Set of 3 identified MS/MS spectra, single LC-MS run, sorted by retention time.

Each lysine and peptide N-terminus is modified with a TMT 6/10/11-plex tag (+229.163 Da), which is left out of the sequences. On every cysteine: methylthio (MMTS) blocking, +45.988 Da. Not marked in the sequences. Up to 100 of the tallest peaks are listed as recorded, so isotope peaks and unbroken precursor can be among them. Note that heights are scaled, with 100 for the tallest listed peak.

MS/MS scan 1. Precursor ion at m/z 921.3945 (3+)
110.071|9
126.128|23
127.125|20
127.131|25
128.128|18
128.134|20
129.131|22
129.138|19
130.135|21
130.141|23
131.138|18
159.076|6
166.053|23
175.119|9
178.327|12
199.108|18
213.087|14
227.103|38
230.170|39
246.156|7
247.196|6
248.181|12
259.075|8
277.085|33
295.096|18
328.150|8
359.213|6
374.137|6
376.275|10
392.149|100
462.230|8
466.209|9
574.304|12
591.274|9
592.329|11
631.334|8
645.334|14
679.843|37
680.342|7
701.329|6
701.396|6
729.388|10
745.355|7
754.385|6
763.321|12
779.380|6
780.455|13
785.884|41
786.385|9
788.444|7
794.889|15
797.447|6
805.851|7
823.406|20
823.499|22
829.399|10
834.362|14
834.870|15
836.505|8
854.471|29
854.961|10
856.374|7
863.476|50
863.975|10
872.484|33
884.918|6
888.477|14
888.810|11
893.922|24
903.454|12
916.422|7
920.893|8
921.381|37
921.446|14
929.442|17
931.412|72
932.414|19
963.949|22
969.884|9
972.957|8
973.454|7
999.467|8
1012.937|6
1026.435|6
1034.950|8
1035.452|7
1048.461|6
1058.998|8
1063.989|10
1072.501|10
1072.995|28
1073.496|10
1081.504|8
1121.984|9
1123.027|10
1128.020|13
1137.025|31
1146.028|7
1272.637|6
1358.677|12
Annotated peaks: 166.05: y1 +M(ox); 295.10: y2 +E; 392.15: y3 +P; 592.33: b3 +TNF; 729.39: b4 +H; 645.33: b8++; 794.89: b11++ +SPD; 1121.98: b17++; 277.09: y2-H2O; 328.15: y3-CH4SO; 374.14: y3-H2O; 1272.64: b8-NH3; 1358.68: b9-H2O; 679.84: b9-H2O++; 785.88: b11-H2O++; 829.40: b12-H3PO4++; 893.92: b13-H3PO4++; 929.44: b14-H3PO4++; 972.96: b15-H3PO4++; 1012.94: b15-H2O++; 1048.46: b16-H2O++; 1073.00: b17-H3PO4++; 1137.03: b18-H3PO4++; 701.40: a4; 110.07: imm. H; 230.17: tag ion; 126.13: reporter ion; 127.13: reporter ion; 127.13: reporter ion; 128.13: reporter ion; 128.13: reporter ion; 129.13: reporter ion; 129.14: reporter ion; 130.14: reporter ion; 130.14: reporter ion; 131.14: reporter ion; 680.34: b9-H2O++ iso1; 786.39: b11-H2O++ iso1; 973.45: b15-H3PO4++ iso1; 1073.50: b17-H3PO4++ iso1
Ranking:
* TNFHQRFESPDS(ph)Q(deam)ASAEQPEM(ox)	fairly high
Formula: C110[13C]4H170N30[15N]O45PS
Error: +3.1 ppm
Explained intensity: 49%
Protein match: Vacuolar protein sorting-associated protein 26A (Vps26a, P40336)
Protein positions: 307-327
Precursor neutral mass: 2761.162 Da
Order taken from the database: T1-F3, Q5-E8, S9-D11, S12-E17

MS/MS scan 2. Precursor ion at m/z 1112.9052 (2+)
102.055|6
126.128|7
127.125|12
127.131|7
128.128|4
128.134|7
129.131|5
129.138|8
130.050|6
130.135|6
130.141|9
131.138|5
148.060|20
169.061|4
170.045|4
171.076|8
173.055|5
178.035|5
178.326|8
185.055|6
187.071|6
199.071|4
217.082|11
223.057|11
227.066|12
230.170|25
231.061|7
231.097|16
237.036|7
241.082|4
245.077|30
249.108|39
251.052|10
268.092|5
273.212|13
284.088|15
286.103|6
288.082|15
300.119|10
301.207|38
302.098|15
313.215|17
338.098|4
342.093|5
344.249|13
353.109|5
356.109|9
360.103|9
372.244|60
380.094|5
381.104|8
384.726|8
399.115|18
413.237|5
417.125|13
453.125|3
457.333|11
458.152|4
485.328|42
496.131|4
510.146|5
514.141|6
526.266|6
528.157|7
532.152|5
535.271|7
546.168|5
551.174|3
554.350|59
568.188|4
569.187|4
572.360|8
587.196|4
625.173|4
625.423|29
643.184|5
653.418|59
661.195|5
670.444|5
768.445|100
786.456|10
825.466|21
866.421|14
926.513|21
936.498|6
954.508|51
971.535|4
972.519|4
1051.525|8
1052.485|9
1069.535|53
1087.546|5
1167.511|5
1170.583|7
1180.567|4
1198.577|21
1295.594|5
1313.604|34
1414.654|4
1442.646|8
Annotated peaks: 148.06: y1 +E; 249.11: y2 +T; 301.21: b1 +A; 372.24: b2 +A; 485.33: b3 +L; 866.42: b6 +S(ph)VD; 1052.49: b8 +GE; 1167.51: b9 +D; 130.05: y1-H2O; 231.10: y2-H2O; 380.09: y3-H2O; 554.35: b4-H3PO4; 653.42: b5-H3PO4; 768.45: b6-H3PO4; 825.47: b7-H3PO4; 954.51: b8-H3PO4; 1069.54: b9-H3PO4; 1198.58: b10-H3PO4; 1313.60: b11-H3PO4; 1442.65: b12-H3PO4; 273.21: a1; 344.25: a2; 457.33: a3; 169.06: internal GE-H2O; 173.06: internal DG; 187.07: internal GE; 217.08: internal ED-CO; 223.06: internal CT-CO; 227.07: internal ED-H2O; 231.06: internal DD; 245.08: internal ED; 251.05: internal CT; 284.09: internal DGE-H2O; 288.08: internal GDD; 302.10: internal DGE; 342.09: internal DED-H2O; 360.10: internal DED; 417.13: internal DGED; 102.06: imm. E; 230.17: tag ion; 126.13: reporter ion; 127.13: reporter ion; 127.13: reporter ion; 128.13: reporter ion; 128.13: reporter ion; 129.13: reporter ion; 129.14: reporter ion; 130.14: reporter ion; 130.14: reporter ion; 131.14: reporter ion
Ranking:
* AALS(ph)VDGEDEDEGDDCTE	high
Formula: C80[13C]4H131N19[15N]O44PS2
Error: +2.1 ppm
Explained intensity: 74%
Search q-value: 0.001
Protein match: Eukaryotic translation initiation factor 4B (Eif4b, Q8BGD9)
Protein positions: 594-611
Precursor neutral mass: 2223.796 Da
Order taken from the database: S4-D6, G7-E8, E10-C16

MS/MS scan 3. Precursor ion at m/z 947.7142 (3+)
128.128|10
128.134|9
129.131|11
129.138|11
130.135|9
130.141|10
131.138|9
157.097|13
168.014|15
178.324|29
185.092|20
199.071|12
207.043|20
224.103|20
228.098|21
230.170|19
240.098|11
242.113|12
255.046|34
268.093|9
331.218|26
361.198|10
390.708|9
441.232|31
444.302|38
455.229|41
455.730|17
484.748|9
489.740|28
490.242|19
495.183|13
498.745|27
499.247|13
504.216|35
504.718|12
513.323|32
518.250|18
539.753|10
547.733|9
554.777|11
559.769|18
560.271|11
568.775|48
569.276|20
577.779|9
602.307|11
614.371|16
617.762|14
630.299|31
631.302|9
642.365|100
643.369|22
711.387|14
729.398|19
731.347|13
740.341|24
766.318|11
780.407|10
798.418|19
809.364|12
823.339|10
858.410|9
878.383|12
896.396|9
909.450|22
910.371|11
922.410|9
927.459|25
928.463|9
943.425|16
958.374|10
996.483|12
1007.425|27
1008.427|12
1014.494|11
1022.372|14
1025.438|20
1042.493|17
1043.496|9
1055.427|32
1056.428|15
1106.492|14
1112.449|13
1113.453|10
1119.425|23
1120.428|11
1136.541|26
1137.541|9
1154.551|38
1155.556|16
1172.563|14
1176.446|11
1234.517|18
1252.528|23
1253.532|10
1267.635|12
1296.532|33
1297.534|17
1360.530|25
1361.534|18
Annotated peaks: 168.01: y1 +C; 255.05: y2 +S; 1022.37: y9; 1119.43: y10 +P; 1176.45: y11 +G; 1360.53: y13 +PS; 331.22: b1 +T; 444.30: b2 +L; 740.34: b4 +S(ph)Q(deam); 958.37: y9-CH4SO; 1055.43: y10-CH4SO; 1112.45: y11-CH4SO; 1296.53: y13-CH4SO; 513.32: b3-H3PO4; 642.37: b4-H3PO4; 809.36: b5-H3PO4; 896.40: b6-H3PO4; 1025.44: b7-H3PO4; 224.10: internal PSG-H2O; 242.11: internal PSG; 490.24: internal PPGHT; 230.17: tag ion; 128.13: reporter ion; 128.13: reporter ion; 129.13: reporter ion; 129.14: reporter ion; 130.14: reporter ion; 130.14: reporter ion; 131.14: reporter ion; 643.37: b4-H3PO4 iso1; 1056.43: y10-CH4SO iso1; 1113.45: y11-CH4SO iso1; 1120.43: y10 iso1; 1297.53: y13-CH4SO iso1; 1361.53: y13 iso1
Ranking:
* TLS(ph)Q(deam)S(ph)SESGTLPSGPPGHTM(ox)EVSC	fairly high
Formula: C106[13C]4H180N27[15N]O49P2S3
Error: +0.4 ppm
Explained intensity: 39%
Protein match: Protein NDRG2 (Ndrg2, Q9QYG0)
Protein positions: 348-371
Precursor neutral mass: 2840.121 Da
Order taken from the database: S3-Q4, S5-L11, P12-S13, P16-V22

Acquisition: Sample source (organism): Mus musculus. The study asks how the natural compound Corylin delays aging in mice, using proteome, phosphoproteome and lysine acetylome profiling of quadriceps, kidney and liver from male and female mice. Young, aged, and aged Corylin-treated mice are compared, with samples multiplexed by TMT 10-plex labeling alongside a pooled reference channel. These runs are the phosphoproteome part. For digestion, trypsin was used. MS used: Orbitrap Fusion Lumos.